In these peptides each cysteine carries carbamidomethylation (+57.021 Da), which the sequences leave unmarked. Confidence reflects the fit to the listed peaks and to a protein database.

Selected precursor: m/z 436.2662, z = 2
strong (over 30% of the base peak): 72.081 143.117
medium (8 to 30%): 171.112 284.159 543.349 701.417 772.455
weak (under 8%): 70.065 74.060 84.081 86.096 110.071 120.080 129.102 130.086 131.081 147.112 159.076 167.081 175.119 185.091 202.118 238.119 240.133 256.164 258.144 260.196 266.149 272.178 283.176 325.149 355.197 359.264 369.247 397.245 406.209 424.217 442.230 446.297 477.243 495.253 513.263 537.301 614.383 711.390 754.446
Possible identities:
1. VASAPSVIK - 99%
Mods: none
Molecular formula: C39H70N10O12
Theoretical neutral mass: 870.5175 Da
Matched intensity: 89%
Cleavages seen: 8 of 8
Taxon: Mytilus edulis
Residues whose order the peaks leave open: none
Annotation: 147.112 is y1; 260.196 is y2; 359.264 is y3; 446.297 is y4; 543.349 is y5; 272.178 is y5 2+; 614.383 is y6; 701.417 is y7; 772.455 is y8; 171.112 is b2; 258.144 is b3; 513.263 is b6; 129.102 is y1-H2O; 130.086 is y1-NH3; 754.446 is y8-H2O; 240.133 is b3-H2O; 495.253 is b6-H2O; 143.117 is a2; 131.081 is internal-AS-CO; 159.076 is internal-AS; 167.081 is internal-PS-H2O; 185.091 is internal-PS; 266.149 is internal-PSV-H2O; 284.159 is internal-PSV; 355.197 is internal-APSV; 397.245 is internal-PSVI; 70.065 is imm(P); 72.081 is imm(V); 84.081 is imm(K-NH3); 86.096 is imm(L/I)

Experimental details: Organism of origin: Mytilus edulis. Conditions of this sample: material: digestive gland mitochondria; extract: phosphoprotein enrichment; treatment: normoxic control. The proteins underwent trypsin digestion. The experiment used Q Exactive as its mass spectrometer.